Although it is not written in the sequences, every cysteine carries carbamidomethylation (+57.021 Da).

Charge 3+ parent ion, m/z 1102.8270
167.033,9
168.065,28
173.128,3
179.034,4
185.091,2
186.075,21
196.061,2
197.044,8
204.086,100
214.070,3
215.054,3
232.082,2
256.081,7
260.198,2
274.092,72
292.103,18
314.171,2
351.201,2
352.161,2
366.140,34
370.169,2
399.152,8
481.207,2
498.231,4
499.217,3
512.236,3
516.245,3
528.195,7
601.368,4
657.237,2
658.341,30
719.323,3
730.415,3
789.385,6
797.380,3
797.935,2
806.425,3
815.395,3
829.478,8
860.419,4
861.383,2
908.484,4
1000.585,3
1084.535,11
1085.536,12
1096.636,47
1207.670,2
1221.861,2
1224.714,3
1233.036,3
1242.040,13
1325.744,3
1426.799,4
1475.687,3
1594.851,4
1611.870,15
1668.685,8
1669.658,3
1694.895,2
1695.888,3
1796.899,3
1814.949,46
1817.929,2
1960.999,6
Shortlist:
1. AN[+1694.6027]TTQPGIVEGGQVLK (strong)
Mods: an N-glycan of composition HexNAc3Hex4Fuc1NeuAc1 on N2; Calculated mass: 3305.4655 Da; Precursor mass error: -1.9 ppm; Intensity explained: 70%; Backbone bonds with an ion: 8 of 15; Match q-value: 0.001; Protein match: Integrin alpha-V (ITGAV, P06756); Position in protein: 73-88; Taxon: Homo sapiens; Observed mass: 3305.459 Da; Order not fixed by the main ion series: A1-N2, P6-I8, G11-V14, L15-K16
Assignments: [(168.065, "ox HexNAc-2H2O"), (186.075, "ox HexNAc-H2O"), (204.086, "ox HexNAc"), (260.198, "y2"), (274.092, "ox NeuAc-H2O"), (292.103, "ox NeuAc"), (366.140, "ox HexHexNAc"), (370.169, "b4-H2O"), (498.231, "b5-H2O"), (499.217, "b5-NH3"), (516.245, "b5"), (528.195, "ox Hex2HexNAc"), (601.368, "y6"), (657.237, "ox HexHexNAcNeuAc"), (730.415, "y7"), (806.425, "Y0 2+"), (829.478, "y8"), (1096.636, "y11"), (1207.670, "y12-NH3"), (1224.714, "y12"), (1325.744, "y13"), (1426.799, "y14"), (1611.870, "Y0"), (1814.949, "Y1"), (1960.999, "Y1+Fuc")]

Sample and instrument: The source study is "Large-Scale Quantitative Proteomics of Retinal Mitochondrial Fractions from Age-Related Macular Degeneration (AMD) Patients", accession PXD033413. Sample from Homo sapiens. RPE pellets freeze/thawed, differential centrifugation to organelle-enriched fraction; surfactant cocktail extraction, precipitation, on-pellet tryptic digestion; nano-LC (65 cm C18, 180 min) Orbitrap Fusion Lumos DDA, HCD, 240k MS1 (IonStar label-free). Conditions of this sample: material: retinal pigment epithelium, organelle-enriched fraction; clinical group: early AMD (Minnesota Grading System stage 2). Proteins were proteolysed with trypsin. The mass spectrometer used for acquisition was Orbitrap Fusion Lumos.